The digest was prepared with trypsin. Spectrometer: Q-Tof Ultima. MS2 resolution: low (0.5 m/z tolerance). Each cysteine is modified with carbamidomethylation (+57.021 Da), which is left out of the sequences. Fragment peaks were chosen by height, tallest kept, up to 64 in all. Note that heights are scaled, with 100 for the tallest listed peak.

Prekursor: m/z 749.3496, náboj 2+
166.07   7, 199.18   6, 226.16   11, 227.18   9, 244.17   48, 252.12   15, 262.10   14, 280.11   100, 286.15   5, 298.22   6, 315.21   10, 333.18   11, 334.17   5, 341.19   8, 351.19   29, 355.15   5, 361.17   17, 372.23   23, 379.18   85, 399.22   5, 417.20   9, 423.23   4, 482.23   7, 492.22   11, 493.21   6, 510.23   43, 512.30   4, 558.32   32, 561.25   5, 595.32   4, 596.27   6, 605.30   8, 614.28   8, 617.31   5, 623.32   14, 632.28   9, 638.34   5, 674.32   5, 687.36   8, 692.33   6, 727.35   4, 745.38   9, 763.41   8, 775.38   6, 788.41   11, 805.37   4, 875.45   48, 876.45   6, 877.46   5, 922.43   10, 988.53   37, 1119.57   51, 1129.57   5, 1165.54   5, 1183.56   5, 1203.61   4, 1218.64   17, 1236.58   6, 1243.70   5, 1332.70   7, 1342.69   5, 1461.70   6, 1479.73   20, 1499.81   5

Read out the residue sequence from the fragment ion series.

Taking the precursor at m/z 749.3496 with its charge of 2+, we get a neutral mass of 1496.685 Da.

y series, read from the C-terminus, beginning at water plus a proton (19.018):
y2 244.17: +225.15 = a gap that fits K/Q + P (order open)
y3 315.21: +71.04 = A
y4 372.23: +57.02 = G
y5 558.32: +186.09 = W
y6 687.36: +129.04 = E
y7 788.41: +101.05 = T
y8 875.45: +87.04 = S
y9 988.53: +113.08 = L/I
y10 1119.57: +131.04 = M
y11 1218.64: +99.07 = V
y12 1332.70: +114.06 = N
From: last y ion; to: whole peptide (MH+); difference: 164.99 = a gap (residues unknown)

Start at 1.007 (a proton) and follow the b series from the N-terminus:
b? 166.07: +165.06 = a gap (residues unknown)
b? 280.11: +114.04 = N
b? 379.18: +99.07 = V
b? 510.23: +131.05 = M
b? 623.32: +113.09 = L/I
b? 1183.56: +560.24 = a gap (residues unknown)
Between the last b ion and the whole peptide (MH+ - H2O): 296.12 = a gap (residues unknown)

What the steps support is <gap 165.06>NVMLSTEWGA<gap 225.15>; they leave the rest open. I and L are not distinguished.

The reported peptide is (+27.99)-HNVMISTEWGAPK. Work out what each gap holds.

(+27.99)-H weighs 165.054, for the gap of 165.06.
PK weighs 225.148, for the gap of 225.15.
The peptide's calculated mass is 1496.708 Da.

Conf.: fairly confident
Assignments: b1 = 166.07 | y2-H2O = 226.16 | y2 = 244.17 | a2 = 252.12 | b2-H2O = 262.10 | b2 = 280.11 | y3-NH3 = 298.22 | y3 = 315.21 | a3 = 351.19 | y4-NH3 = 355.15 | b3-H2O = 361.17 | y4 = 372.23 | b3 = 379.18 | a4 = 482.23 | b4-H2O = 492.22 | b4 = 510.23 | y5 = 558.32 | a5 = 595.32 | b5-H2O = 605.30 | b5 = 623.32 | y6 = 687.36 | b6-H2O = 692.33 | y7 = 788.41 | y8 = 875.45 | y8 isotope = 876.45 | b8-H2O = 922.43 | y9 = 988.53 | y10 = 1119.57 | b10-H2O = 1165.54 | b10 = 1183.56 | y11 = 1218.64 | b11-H2O = 1236.58 | y12 = 1332.70